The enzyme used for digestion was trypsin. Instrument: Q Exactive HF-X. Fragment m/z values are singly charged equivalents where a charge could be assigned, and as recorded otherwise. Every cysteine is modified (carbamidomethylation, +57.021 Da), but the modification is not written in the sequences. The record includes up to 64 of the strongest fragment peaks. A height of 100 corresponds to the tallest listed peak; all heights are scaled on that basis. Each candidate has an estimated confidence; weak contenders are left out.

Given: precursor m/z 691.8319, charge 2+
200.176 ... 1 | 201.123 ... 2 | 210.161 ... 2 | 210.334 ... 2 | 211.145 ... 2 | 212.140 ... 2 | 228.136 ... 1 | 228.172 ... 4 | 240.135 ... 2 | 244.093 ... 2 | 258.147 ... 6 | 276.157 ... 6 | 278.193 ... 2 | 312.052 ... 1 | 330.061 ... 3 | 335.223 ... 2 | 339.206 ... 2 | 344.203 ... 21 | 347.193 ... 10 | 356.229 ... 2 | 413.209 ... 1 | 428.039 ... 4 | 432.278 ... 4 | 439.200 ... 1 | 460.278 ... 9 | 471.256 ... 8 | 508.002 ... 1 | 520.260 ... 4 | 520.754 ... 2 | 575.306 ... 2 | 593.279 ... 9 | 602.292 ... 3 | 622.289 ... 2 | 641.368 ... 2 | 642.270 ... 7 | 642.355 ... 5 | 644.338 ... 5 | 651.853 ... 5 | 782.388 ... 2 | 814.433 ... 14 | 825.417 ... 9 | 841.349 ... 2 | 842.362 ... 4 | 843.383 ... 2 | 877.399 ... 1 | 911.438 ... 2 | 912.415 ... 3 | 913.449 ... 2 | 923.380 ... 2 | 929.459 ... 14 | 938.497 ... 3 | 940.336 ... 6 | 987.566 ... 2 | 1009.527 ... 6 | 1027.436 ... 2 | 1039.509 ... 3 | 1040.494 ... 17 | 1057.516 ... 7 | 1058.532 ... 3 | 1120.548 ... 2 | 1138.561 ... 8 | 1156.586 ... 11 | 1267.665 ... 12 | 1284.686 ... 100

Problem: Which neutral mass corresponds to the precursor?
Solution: 1381.649 Da, obtained as 2 × (m/z − 1.00728).

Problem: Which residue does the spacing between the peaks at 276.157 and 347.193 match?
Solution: The difference is 71.036, which corresponds to alanine (A), residue mass 71.037.

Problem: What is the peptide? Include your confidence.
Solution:
1. KVQDGLS(ph)DIAEK	0.99

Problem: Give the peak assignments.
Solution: 276.157 [y2], 347.193 [y3], 460.278 [y4], 575.306 [y5], 912.415 [y8], 1027.436 [y9], 228.172 [b2], 356.229 [b3], 471.256 [b4], 641.368 [b6], 923.380 [b8], 258.147 [y2-H2O], 814.433 [y8-H3PO4], 929.459 [y9-H3PO4], 1057.516 [y10-H3PO4], 1156.586 [y11-H3PO4], 210.161 [b2-H2O], 211.145 [b2-NH3], 339.206 [b3-NH3], 825.417 [b8-H3PO4], 413.209 [b8-H3PO4^2], 938.497 [b9-H3PO4], 1009.527 [b10-H3PO4], 200.176 [a2]

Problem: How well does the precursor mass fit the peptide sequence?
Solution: Referenced to the computed m/z of 691.8318, the error is +0.2 ppm.

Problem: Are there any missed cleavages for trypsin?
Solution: The number of missed sites is 1: after K1.

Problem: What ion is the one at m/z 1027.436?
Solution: m/z 1027.436: y9, the last 9 residues (DGLSDIAEK), charge 1+.